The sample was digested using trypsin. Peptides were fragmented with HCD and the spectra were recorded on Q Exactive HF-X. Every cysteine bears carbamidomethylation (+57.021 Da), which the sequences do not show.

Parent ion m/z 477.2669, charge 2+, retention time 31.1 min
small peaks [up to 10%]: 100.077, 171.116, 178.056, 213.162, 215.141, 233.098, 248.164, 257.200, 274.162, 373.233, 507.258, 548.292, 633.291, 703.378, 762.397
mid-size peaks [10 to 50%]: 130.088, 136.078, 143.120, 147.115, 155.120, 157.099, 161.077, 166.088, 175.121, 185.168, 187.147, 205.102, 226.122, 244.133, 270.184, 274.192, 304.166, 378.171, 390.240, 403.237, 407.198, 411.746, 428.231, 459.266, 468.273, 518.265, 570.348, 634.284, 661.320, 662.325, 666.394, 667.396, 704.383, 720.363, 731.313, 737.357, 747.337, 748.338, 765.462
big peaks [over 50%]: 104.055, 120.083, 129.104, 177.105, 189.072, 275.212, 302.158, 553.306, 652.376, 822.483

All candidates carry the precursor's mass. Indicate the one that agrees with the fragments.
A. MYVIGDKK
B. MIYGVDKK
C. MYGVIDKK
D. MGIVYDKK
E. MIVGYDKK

D, sequence MGIVYDKK. Matched b and y ion counts: 6 for A, 5 for B, 5 for C, 10 for D and 6 for E.

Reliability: 99%
Interpreted peaks: {"Imm-M": 104.055, "y1-18": 129.104, "y1-17": 130.088, "Imm-Y": 136.078, "internal GI-28": 143.120, "y1": 147.115, "a2": 161.077, "internal GI": 171.116, "internal IV-28": 185.168, "b2": 189.072, "internal IV": 213.162, "internal DK": 244.133, "y2-18": 257.200, "internal GIV": 270.184, "a3": 274.162, "y2": 275.212, "b3": 302.158, "internal VYD": 378.171, "y3": 390.240, "internal YDK": 407.198, "y7(2+)": 411.746, "y4": 553.306, "y5": 652.376, "y6": 765.462, "y7": 822.483}